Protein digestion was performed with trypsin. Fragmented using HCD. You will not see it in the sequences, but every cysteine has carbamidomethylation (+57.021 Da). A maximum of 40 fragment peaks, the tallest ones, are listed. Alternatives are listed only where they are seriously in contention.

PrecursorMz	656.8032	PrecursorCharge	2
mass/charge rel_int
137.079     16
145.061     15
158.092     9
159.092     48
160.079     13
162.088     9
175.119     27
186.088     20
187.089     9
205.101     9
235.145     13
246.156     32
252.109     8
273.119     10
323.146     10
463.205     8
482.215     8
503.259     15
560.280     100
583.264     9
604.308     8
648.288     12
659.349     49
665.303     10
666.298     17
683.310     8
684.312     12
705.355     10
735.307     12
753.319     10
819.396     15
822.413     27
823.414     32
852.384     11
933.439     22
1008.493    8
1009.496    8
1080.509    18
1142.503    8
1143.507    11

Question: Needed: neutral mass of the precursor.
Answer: That works out to 1311.592 Da: (m/z − 1.00728) × 2.

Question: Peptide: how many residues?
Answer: Length: 11 residues.

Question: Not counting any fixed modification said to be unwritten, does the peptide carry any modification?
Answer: No modification to report.

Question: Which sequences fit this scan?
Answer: MTFNNTDNSLR
ID confidence: confident
Other contenders: n/a

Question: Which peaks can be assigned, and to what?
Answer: 175.119 is y1, 604.308 is y5, 705.355 is y6, 819.396 is y7, 933.439 is y8, 1080.509 is y9, 158.092 is y1-NH3, 205.101 is a2, 648.288 is prec-NH3++

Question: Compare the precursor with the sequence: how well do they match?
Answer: Calculated m/z 656.8012 implies an error of +3.1 ppm.

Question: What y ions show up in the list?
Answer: y1, y5, y6, y7, y8 and y9.

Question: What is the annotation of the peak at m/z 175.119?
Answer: At m/z 175.119: y1, corresponding to the last residue (R), charge 1+.